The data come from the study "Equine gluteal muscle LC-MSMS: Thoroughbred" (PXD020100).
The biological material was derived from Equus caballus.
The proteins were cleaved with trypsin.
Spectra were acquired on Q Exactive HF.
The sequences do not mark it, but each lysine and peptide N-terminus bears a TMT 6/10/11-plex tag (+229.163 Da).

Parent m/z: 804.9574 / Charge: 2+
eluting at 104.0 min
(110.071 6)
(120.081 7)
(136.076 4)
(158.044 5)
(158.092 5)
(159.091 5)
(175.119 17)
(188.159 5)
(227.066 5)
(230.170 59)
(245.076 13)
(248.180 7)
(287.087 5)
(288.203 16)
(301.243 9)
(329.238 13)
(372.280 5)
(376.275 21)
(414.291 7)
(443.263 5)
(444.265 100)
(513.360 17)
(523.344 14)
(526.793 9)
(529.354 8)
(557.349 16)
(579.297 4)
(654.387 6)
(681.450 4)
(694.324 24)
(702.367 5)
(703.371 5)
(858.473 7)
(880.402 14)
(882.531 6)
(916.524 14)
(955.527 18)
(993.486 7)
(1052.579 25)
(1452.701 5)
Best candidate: VDLPPGFMFK 0.99
Modified residues: only the fixed ones
Molecular formula: C72[13C]8H123N13[15N]2O17S
Calculated mass: 1607.9151 Da
Mass error: -9.2 ppm
Explained intensity: 56%
Organism: Equus caballus
Precursor neutral mass: 1607.900 Da
Stretches of unproven order: G6-F7
Peak assignments: 120.081 is Imm-F, 230.170 is whole tag, 301.243 is a1, 329.238 is b1, 376.275 is y1, 444.265 is b2, 523.344 is y2, 526.793 is y7 2+, 529.354 is a3, 557.349 is b3, 654.387 is y3, 858.473 is y5, 1052.579 is y7
Likely co-fragmented peptide: GYEDWLLSEIR/2 at m/z 805.42, with 175.119 is y1, 288.203 is y2, 579.297 is b3, 694.324 is b4, 880.402 is b5, 916.524 is y7, 993.486 is b6